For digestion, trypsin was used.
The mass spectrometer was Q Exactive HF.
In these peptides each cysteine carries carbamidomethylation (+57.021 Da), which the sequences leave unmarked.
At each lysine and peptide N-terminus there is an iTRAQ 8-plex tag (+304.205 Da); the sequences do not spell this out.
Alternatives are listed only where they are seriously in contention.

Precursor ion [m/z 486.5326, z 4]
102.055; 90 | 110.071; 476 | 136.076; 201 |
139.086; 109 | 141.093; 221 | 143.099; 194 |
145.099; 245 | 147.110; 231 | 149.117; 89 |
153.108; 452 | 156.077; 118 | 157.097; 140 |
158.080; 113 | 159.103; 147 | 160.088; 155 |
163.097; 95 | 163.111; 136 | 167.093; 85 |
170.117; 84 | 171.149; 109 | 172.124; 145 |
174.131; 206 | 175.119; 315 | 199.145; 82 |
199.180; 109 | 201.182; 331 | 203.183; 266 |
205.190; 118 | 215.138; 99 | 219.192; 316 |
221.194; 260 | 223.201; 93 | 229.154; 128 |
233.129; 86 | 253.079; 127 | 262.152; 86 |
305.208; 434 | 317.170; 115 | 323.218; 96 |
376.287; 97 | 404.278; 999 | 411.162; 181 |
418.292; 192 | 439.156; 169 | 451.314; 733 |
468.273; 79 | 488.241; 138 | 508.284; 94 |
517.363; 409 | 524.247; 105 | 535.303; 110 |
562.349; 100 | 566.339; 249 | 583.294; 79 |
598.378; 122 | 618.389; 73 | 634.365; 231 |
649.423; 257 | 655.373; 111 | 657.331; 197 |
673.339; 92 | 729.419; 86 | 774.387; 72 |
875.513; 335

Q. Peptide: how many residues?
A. Residue count: 12.

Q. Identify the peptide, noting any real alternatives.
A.
1) VLIDEGHPEPTK | 99%

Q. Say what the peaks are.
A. [(451.314, "y1 +K"), (649.423, "y3 +PT"), (875.513, "y5 +PE"), (535.303, "y7++ +GH"), (657.331, "y9++ +DE"), (404.278, "b1 +V"), (517.363, "b2 +L"), (376.287, "a1"), (439.156, "internal DEGH"), (102.055, "Imm-E"), (110.071, "Imm-H")]